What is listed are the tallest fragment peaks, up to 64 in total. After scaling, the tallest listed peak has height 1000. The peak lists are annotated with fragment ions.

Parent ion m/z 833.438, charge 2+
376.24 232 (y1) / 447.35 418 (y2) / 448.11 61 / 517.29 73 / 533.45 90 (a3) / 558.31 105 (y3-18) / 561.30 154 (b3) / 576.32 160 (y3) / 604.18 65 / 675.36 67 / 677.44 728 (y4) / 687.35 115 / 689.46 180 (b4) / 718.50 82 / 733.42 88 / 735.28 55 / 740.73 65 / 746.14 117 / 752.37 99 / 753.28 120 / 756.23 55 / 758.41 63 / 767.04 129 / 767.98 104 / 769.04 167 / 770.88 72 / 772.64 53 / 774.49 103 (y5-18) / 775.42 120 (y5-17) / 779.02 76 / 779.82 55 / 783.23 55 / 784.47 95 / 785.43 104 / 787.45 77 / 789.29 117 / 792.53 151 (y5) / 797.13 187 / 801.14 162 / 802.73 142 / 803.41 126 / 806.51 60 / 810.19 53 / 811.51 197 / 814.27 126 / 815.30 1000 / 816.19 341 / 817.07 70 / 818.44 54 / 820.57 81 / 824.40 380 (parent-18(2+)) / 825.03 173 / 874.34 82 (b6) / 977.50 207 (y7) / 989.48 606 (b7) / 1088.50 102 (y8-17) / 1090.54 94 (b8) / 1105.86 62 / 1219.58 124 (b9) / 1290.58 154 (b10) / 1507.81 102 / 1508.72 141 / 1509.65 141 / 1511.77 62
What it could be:
- [TMT6plex]-TTEQGQDTEAK[TMT6plex] 0.99
Modified residues: a TMT 6/10/11-plex tag on the N-terminus and a TMT 6/10/11-plex tag on K11 | Intensity explained: 43% | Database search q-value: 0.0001 | Organism: Rattus norvegicus | Precursor neutral mass: 1664.861 Da

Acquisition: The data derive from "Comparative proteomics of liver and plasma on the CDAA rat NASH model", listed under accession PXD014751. The sample material stems from Rattus norvegicus. Experimental condition: strain: Han Wistar (RjHan:WI); time: 12 weeks on diet; diet: CDAA and CSAA animals mixed in one TMT plex. Digestion: trypsin. These are CID spectra acquired on Orbitrap Fusion Lumos. Fragment masses are of low resolution, good to about 0.5 m/z.